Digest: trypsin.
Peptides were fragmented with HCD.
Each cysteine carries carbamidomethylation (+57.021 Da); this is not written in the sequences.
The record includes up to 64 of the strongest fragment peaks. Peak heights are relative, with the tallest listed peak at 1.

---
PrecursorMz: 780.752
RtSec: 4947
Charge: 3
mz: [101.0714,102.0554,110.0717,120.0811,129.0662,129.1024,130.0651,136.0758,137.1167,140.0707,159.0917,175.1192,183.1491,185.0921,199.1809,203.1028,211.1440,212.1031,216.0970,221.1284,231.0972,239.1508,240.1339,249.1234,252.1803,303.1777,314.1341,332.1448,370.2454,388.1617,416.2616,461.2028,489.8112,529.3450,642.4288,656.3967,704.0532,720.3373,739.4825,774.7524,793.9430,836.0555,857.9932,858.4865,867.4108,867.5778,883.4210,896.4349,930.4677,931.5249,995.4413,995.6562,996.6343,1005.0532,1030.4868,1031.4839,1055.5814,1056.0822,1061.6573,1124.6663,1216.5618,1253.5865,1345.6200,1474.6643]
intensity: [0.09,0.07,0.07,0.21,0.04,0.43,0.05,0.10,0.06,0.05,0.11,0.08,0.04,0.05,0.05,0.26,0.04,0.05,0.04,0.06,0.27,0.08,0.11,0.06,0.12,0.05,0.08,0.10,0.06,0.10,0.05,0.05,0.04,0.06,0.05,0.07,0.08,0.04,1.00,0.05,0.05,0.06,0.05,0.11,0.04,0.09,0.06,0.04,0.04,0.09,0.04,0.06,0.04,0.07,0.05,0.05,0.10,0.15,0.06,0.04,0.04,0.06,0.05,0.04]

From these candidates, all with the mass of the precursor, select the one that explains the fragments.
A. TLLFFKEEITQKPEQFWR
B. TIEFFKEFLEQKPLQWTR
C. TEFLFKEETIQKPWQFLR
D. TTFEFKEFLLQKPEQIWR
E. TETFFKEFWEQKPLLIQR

Pick E, TETFFKEFWEQKPLLIQR.

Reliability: 99%
Annotation: 101.0714 immonium Q | 102.0554 immonium E | 120.0811 immonium F | 159.0917 immonium W | 175.1192 y1 | 183.1491 internal-PL-28 | 203.1028 a2 | 211.1440 internal-PL | 221.1284 internal-TF-28 | 231.0972 b2 | 249.1234 internal-TF | 303.1777 y2 | 314.1341 b3-18 | 332.1448 b3 | 370.2454 y6(2+) | 416.2616 y3 | 461.2028 b4-18 | 489.8112 y8-17(2+) | 529.3450 y4 | 642.4288 y5 | 704.0532 y16(3+) | 739.4825 y6 | 774.7524 parent-18(3+) | 793.9430 y12(2+) | 857.9932 y13(2+) | 867.5778 y7 | 883.4210 b7 | 931.5249 y14(2+) | 1005.0532 y15(2+) | 1030.4868 b8 | 1031.4839 b8 13C | 1055.5814 y16(2+) | 1056.0822 y16(2+) 13C | 1216.5618 b9 | 1345.6200 b10